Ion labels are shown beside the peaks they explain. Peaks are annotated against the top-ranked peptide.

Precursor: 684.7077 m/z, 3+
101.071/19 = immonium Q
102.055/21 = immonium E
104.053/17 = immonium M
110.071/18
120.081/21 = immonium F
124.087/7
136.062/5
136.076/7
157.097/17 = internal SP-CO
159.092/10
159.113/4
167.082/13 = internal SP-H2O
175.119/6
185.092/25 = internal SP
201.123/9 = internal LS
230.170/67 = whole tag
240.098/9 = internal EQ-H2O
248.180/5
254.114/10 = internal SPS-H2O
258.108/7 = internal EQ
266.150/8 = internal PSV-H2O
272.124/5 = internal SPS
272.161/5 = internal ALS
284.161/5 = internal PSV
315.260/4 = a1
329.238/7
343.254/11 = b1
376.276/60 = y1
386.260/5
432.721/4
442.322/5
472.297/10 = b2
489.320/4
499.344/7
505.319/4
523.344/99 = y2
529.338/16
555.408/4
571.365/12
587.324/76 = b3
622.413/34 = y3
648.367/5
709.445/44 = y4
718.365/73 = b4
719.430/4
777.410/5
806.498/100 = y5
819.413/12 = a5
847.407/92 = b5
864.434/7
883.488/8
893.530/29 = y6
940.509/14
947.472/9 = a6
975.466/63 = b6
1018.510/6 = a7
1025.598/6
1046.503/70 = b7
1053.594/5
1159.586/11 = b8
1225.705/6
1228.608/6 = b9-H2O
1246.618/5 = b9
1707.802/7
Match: (+229.16)-LEDMEQALSPSVFK(+229.16) (confidence 99%)
Modified residues: a TMT 6/10/11-plex tag on the N-terminus and a TMT 6/10/11-plex tag on K14
Monoisotopic mass: 2051.1015 Da
Precursor mass error: -0.1 ppm
Bonds covered: 13 of 13
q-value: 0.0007
Protein: Plasma protease C1 inhibitor (SERPING1, P05155)
Location: 367-380
Species: Homo sapiens
Precursor neutral mass: 2051.101 Da
Residues the ladder does not order: none

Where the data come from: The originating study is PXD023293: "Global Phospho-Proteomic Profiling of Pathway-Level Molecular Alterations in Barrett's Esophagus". Organism: Homo sapiens. Experimental condition: material: esophageal biopsy; multiplexed: Barrett's esophagus, paired adjacent normal and non-Barrett's control biopsies. The protein sample was treated with trypsin for digestion. Run on Q Exactive HF-X. Note that fragments of known charge are reported as if singly charged.